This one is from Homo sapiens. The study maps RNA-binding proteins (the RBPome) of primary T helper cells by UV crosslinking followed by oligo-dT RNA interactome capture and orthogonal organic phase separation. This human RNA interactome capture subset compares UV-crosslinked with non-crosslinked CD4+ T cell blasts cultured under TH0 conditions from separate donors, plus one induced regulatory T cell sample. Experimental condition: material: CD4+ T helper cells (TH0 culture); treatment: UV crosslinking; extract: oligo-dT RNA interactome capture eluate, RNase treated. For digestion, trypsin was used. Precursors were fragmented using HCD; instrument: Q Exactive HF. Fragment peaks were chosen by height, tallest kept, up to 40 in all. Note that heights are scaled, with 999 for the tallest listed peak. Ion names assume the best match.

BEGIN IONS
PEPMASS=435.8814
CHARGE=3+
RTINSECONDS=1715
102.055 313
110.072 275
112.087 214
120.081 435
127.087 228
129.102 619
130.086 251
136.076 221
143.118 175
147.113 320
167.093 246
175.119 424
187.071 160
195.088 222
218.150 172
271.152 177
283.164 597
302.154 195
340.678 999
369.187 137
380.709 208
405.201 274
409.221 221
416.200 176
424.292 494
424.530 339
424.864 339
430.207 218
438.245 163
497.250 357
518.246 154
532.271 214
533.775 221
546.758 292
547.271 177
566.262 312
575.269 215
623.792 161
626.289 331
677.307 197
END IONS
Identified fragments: y5++ (340.678); y4++ (283.164); imm F (120.081); y1 (175.119); b4 (497.250); b5 (626.289); imm E (102.055); b9++ (566.262); y9++ (546.758); y6++ (405.201); y3 (409.221); parent-NH3+++ (430.207); imm R-NH3 (112.087); b2 (271.152); y8++ (518.246)
Call: [Carbamidomethyl]-RGPEEDRFSR (likely)